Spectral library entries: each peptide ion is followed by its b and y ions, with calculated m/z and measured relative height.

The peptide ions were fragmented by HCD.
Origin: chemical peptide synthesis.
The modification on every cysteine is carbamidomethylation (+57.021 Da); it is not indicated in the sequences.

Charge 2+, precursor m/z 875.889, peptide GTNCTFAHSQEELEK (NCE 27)
mz 147.113; I 350; id y(1)
mz 276.155; I 443; id y(2)
mz 389.239; I 356; id y(3)
mz 617.251; I 228; id b(11)++
mz 681.266; I 240; id b(6)
mz 739.833; I 497; id y(12)++
mz 752.303; I 187; id b(7)
mz 775.383; I 199; id y(6)
mz 796.854; I 559; id y(13)++
mz 862.415; I 771; id y(7)
mz 889.362; I 417; id b(8)
mz 999.474; I 891; id y(8)
mz 1070.511; I 999; id y(9)
mz 1104.453; I 262; id b(10)
mz 1217.580; I 686; id y(10)
mz 1318.627; I 480; id y(11)
mz 1362.538; I 558; id b(12)
mz 1475.622; I 513; id b(13)
mz 1604.665; I 442; id b(14)

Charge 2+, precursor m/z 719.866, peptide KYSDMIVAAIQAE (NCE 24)
mz 148.060; I 254; id y(1)
mz 219.098; I 784; id y(2)
mz 292.166; I 27; id b(2)
mz 347.156; I 645; id y(3)
mz 419.212; I 27; id b(7)++
mz 454.731; I 187; id b(8)++
mz 460.240; I 240; id y(4)
mz 490.250; I 710; id b(9)++
mz 494.225; I 34; id b(4)
mz 531.277; I 121; id y(5)
mz 546.792; I 514; id b(10)++
mz 602.314; I 240; id y(6)
mz 610.821; I 200; id b(11)++
mz 625.265; I 100; id b(5)
mz 646.339; I 427; id b(12)++
mz 701.383; I 160; id y(7)
mz 738.349; I 355; id b(6)
mz 814.467; I 30; id y(8)
mz 837.417; I 541; id b(7)
mz 908.455; I 410; id b(8)
mz 979.492; I 999; id b(9)
mz 1092.576; I 777; id b(10)
mz 1220.634; I 428; id b(11)
mz 1291.672; I 30; id b(12)

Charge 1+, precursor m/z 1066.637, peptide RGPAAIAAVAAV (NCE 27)
mz 382.220; I 194; id b(4)
mz 453.257; I 227; id b(5)
mz 566.341; I 335; id b(6)
mz 637.378; I 327; id b(7)
mz 708.415; I 353; id b(8)
mz 807.484; I 441; id b(9)
mz 878.521; I 427; id b(10)
mz 910.536; I 218; id y(11)
mz 949.558; I 999; id b(11)

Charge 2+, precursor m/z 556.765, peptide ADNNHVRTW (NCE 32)
mz 187.071; I 147; id b(2)
mz 205.097; I 133; id y(1)
mz 301.114; I 104; id b(3)
mz 306.145; I 203; id y(2)
mz 349.690; I 248; id y(5)++
mz 404.196; I 300; id b(7)++
mz 406.712; I 184; id y(6)++
mz 415.157; I 76; id b(4)
mz 454.720; I 218; id b(8)++
mz 462.246; I 848; id y(3)
mz 463.733; I 972; id y(7)++
mz 521.247; I 404; id y(8)++
mz 552.216; I 324; id b(5)
mz 561.314; I 999; id y(4)
mz 651.284; I 156; id b(6)
mz 698.373; I 660; id y(5)
mz 807.386; I 102; id b(7)
mz 812.416; I 232; id y(6)
mz 908.433; I 35; id b(8)
mz 926.459; I 189; id y(7)
mz 1041.486; I 32; id y(8)

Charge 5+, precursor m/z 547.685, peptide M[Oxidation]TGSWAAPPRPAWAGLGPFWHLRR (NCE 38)
mz 175.119; I 568; id y(1)
mz 249.090; I 250; id b(2)
mz 306.112; I 78; id b(3)
mz 393.144; I 138; id b(4)
mz 457.759; I 117; id y(6)++
mz 499.274; I 80; id y(12)+++
mz 506.285; I 223; id y(7)++
mz 534.796; I 740; id y(8)++
mz 591.338; I 212; id y(9)++
mz 607.338; I 102; id y(15)+++
mz 619.849; I 592; id y(10)++
mz 639.688; I 405; id y(16)+++
mz 655.367; I 319; id y(11)++
mz 672.039; I 999; id y(17)+++
mz 695.718; I 204; id y(18)+++
mz 719.397; I 113; id y(19)+++
mz 748.407; I 159; id y(12)++
mz 832.452; I 302; id y(14)++

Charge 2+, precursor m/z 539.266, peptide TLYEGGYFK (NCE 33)
mz 147.113; I 114; id y(1)
mz 215.139; I 372; id b(2)
mz 294.181; I 306; id y(2)
mz 378.202; I 20; id b(3)
mz 432.200; I 20; id y(7)++
mz 457.245; I 89; id y(3)
mz 488.742; I 3; id y(8)++
mz 514.266; I 76; id y(4)
mz 571.287; I 523; id y(5)
mz 700.330; I 381; id y(6)
mz 863.393; I 999; id y(7)
mz 976.477; I 37; id y(8)